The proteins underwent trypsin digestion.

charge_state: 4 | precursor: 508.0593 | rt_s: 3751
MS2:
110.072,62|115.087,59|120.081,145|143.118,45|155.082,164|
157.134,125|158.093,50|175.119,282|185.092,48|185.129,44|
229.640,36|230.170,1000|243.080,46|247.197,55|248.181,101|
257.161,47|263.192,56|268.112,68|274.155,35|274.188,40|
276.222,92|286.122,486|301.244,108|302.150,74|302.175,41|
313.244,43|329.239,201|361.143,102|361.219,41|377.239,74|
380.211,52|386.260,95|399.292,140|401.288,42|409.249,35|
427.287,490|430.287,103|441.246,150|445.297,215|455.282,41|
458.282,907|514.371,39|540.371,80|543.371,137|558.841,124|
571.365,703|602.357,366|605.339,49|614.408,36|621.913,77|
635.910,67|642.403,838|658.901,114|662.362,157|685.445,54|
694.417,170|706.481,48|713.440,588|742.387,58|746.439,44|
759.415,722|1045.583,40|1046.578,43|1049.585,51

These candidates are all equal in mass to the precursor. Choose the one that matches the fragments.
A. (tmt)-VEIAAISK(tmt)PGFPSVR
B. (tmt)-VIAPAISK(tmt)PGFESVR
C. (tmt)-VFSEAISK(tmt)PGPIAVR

Answer: A

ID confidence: secure
Peak assignments:
- intact tag, 230.170
- b2, 458.282
- b4, 642.403
- y7, 759.415
- b3, 571.365
- b5, 713.440
- internal SK(tmt)-H2O, 427.287
- y9^2, 602.357
- y1, 175.119
- internal SK(tmt), 445.297
- b1, 329.239
- y11^2, 694.417
- internal PG, 155.082
- y6, 662.362
- y4-NH3, 441.246
- imm. F, 120.081
- a3, 543.371
- internal IA-CO, 157.134
- y8^2, 558.841
- y10^2, 658.901
- a1, 301.244
- a2, 430.287
- internal PGF, 302.150
- b8^2, 635.910
- y7-NH3, 742.387
- a5, 685.445
- y7^2, 380.211
- y1-NH3, 158.093
- y5, 605.339
- internal PS, 185.092
- y2-NH3, 257.161
- internal IA, 185.129
- y3, 361.219
- y2, 274.188
- y4^2, 229.640
- a4, 614.408